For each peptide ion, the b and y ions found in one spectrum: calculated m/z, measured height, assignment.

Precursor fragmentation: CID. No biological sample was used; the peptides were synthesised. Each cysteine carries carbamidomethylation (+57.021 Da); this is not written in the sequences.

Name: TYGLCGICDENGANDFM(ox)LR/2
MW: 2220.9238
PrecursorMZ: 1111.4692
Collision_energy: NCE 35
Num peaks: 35
322.140 10 b3
435.224 111 b4
435.238 111 y3
582.307 217 y4
595.254 73 b5
652.276 28 b6
697.334 268 y5
729.293 57 y12(2+)
765.360 146 b7
811.377 410 y6
814.346 53 y14(2+)
882.414 152 y7
894.361 403 y15(2+)
925.391 85 b8
939.435 519 y8
950.903 132 y16(2+)
979.414 604 y17(2+)
1040.418 187 b9
1053.478 357 y9
1169.460 84 b10
1182.521 294 y10
1283.503 154 b11
1297.548 328 y11
1340.525 32 b12
1411.562 86 b13
1457.578 999 y12
1525.605 101 b14
1570.662 84 y13
1627.684 381 y14
1640.632 124 b15
1787.700 160 b16
1787.715 160 y15
1900.799 25 y16
1934.735 19 b17
1957.820 12 y17

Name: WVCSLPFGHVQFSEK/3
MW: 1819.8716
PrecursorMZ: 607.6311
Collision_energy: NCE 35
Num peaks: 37
182.097 3 y3(2+)
255.632 1 y4(2+)
276.155 2 y2
286.155 66 b2
363.187 5 y3
369.195 1 y6(2+)
437.725 12 y7(2+)
446.186 28 b3
466.235 14 y8(2+)
510.256 8 y4
533.218 3 b4
539.769 10 y9(2+)
542.755 7 b9(2+)
588.296 162 y10(2+)
638.314 18 y5
644.838 25 y11(2+)
646.302 8 b5
656.319 1 b11(2+)
688.354 183 y12(2+)
729.853 1 b12(2+)
737.383 17 y6
743.354 1 b6
768.369 999 y13(2+)
773.369 3 b13(2+)
817.903 116 y14(2+)
837.890 7 b14(2+)
874.442 6 y7
890.423 1 b7
931.463 10 y8
947.444 2 b8
1078.532 3 y9
1084.503 1 b9
1175.584 21 y10
1183.572 1 b10
1288.668 1 y11
1311.630 1 b11
1375.700 1 y12

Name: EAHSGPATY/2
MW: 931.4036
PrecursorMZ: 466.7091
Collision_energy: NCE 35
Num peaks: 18
182.081 999 y1
201.087 12 b2
213.093 87 b4(2+)
283.129 509 y2
290.130 39 b6(2+)
325.648 130 b7(2+)
338.146 123 b3
354.166 84 y3
376.172 546 b8(2+)
402.188 240 y8(2+)
425.178 107 b4
482.199 63 b5
508.240 166 y5
579.252 878 b6
595.272 288 y6
650.289 435 b7
732.331 36 y7
751.337 777 b8

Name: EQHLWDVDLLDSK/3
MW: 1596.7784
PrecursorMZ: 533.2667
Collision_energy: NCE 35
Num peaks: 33
175.090 19 y3(2+)
198.087 4 b3(2+)
234.145 110 y2
258.108 19 b2
288.174 62 y5(2+)
345.687 92 y6(2+)
347.669 34 b5(2+)
349.172 165 y3
395.167 134 b3
395.221 134 y7(2+)
405.182 71 b6(2+)
452.735 46 y8(2+)
454.717 160 b7(2+)
462.256 485 y4
512.230 184 b8(2+)
545.774 71 y9(2+)
568.772 177 b9(2+)
575.340 302 y5
602.316 14 y10(2+)
625.314 82 b10(2+)
670.846 32 y11(2+)
682.828 108 b11(2+)
690.367 999 y6
694.331 48 b5
726.344 33 b12(2+)
734.875 29 y12(2+)
789.435 112 y7
809.358 96 b6
904.462 72 y8
908.426 36 b7
1023.453 24 b8
1090.542 1 y9
1136.537 6 b9

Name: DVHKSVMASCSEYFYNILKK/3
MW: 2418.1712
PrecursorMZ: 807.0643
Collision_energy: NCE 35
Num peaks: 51
251.192 6 y4(2+)
275.208 38 y2
284.148 44 b5(2+)
308.213 5 y5(2+)
352.162 93 b3
388.292 65 y3
399.202 26 b7(2+)
434.721 21 b8(2+)
463.279 57 y7(2+)
478.237 48 b9(2+)
480.257 88 b4
501.376 53 y4
544.811 115 y8(2+)
558.252 62 b10(2+)
567.289 95 b5
601.768 135 b11(2+)
609.332 53 y9(2+)
615.419 150 y5
652.848 138 y10(2+)
666.290 180 b12(2+)
666.357 180 b6
732.863 125 y11(2+)
747.821 178 b13(2+)
776.379 271 y12(2+)
778.482 999 y6
821.355 41 b14(2+)
868.435 141 b8
877.418 281 y14(2+)
902.887 80 b15(2+)
925.551 418 y7
926.952 256 y15(2+)
955.467 88 b9
959.909 188 b16(2+)
970.468 849 y16(2+)
1016.451 195 b17(2+)
1034.516 676 y17(2+)
1072.993 75 b18(2+)
1088.614 285 y8
1103.045 74 y18(2+)
1115.497 55 b10
1152.579 42 y19(2+)
1202.529 51 b11
1217.656 108 y9
1304.688 84 y10
1331.572 44 b12
1464.719 18 y11
1494.635 21 b13
1551.751 10 y12
1622.788 15 y13
1753.829 3 y14
1939.929 4 y16

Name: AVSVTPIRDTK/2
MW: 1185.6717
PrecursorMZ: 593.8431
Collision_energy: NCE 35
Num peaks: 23
171.113 14 b2
248.160 401 y2
258.145 80 b3
357.213 23 b4
363.187 19 y3
365.216 18 y6(2+)
415.740 66 y7(2+)
458.261 121 b5
465.274 75 y8(2+)
470.267 17 b9(2+)
508.790 524 y9(2+)
519.289 37 y4
520.790 21 b10(2+)
555.314 7 b6
558.325 77 y10(2+)
632.373 11 y5
729.425 731 y6
824.499 30 b8
830.473 514 y7
929.541 66 y8
939.526 999 b9
1016.573 235 y9
1040.573 51 b10

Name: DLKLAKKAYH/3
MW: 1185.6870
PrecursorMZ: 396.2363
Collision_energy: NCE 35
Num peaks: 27
156.077 242 y1
160.074 1 y2(2+)
179.110 2 b3(2+)
229.118 80 b2
259.640 296 y4(2+)
271.171 4 b5(2+)
319.140 51 y2
323.687 51 y5(2+)
335.218 21 b6(2+)
357.213 75 b3
359.206 130 y6(2+)
390.177 730 y3
399.266 4 b7(2+)
415.748 654 y7(2+)
434.784 38 b8(2+)
470.297 142 b4
479.795 999 y8(2+)
516.316 262 b9(2+)
518.272 250 y4
536.337 104 y9(2+)
541.334 169 b5
646.367 24 y5
669.429 75 b6
717.404 37 y6
797.524 3 b7
830.488 34 y7
868.561 1 b8